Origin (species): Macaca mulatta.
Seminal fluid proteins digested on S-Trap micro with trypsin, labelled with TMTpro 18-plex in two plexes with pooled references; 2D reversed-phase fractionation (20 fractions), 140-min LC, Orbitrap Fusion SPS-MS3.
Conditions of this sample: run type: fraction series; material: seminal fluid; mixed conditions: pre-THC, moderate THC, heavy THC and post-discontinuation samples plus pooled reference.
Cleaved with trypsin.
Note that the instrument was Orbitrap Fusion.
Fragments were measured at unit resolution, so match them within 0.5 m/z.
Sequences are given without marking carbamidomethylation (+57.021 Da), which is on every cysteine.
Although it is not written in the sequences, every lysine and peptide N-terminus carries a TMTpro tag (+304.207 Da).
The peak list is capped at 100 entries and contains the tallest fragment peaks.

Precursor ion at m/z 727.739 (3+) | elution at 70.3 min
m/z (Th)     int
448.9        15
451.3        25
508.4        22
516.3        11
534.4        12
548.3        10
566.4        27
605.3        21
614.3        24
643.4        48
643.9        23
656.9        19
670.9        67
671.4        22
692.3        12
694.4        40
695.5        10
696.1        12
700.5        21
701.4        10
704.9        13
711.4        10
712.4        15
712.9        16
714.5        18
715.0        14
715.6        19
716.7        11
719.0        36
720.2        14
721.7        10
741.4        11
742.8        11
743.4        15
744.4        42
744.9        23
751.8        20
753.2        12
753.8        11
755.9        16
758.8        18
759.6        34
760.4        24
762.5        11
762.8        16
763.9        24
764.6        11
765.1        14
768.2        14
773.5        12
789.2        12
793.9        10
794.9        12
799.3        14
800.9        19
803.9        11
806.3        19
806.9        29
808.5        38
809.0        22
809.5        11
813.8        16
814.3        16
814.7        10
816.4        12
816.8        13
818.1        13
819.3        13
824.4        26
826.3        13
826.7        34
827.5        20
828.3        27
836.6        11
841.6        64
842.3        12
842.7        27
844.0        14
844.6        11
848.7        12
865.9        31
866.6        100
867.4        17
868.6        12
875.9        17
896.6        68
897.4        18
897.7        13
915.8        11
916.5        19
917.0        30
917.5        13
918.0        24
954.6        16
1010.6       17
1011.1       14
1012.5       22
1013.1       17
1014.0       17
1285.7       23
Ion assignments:
451.3: y1 +K
566.4: y2 +D
694.4: y3 +Q
841.6: y4 +F
954.6: y5 +L
1285.7: y8 +PSF
643.4: y8 2+
534.4: b2 +QT
759.6: b4 +PQ
896.6: b5 +H
670.9: b9 2+
744.4: b10 2+ +F
808.5: b11 2+ +Q
865.9: b12 2+ +D
548.3: y2-H2O
516.3: b2-H2O
614.3: b8 2+ or b3-NH3
695.5: y3 isotope
897.4: b5 isotope
Top hit: QTPQHPSFLFQDK
Certainty: very high
Modifications: only the fixed ones
Matched intensity: 30%
Bonds covered: 8 of 12
Precursor neutral mass: 2180.195 Da
Termini: one end was not made by the enzyme